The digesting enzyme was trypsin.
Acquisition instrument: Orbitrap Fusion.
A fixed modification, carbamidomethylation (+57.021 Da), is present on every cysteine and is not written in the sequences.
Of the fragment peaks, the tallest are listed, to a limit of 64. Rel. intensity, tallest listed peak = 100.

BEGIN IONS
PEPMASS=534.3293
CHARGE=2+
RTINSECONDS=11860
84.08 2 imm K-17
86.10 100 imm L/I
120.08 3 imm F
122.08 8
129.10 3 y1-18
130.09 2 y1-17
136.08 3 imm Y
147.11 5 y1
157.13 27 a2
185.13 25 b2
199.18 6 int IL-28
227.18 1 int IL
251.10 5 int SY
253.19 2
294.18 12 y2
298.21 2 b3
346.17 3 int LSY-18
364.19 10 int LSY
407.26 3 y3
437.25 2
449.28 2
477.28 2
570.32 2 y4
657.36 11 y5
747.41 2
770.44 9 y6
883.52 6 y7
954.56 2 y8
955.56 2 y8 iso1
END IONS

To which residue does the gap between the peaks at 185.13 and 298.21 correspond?
The peaks are 113.08 apart, matching leucine or isoleucine (L/I) with residue mass 113.08.

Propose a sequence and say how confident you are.
- LAILSYLFK, 99%

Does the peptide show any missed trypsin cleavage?
None present.

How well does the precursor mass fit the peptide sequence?
The error is +1.3 ppm relative to the theoretical m/z of 534.3286.

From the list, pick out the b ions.
b2 and b3.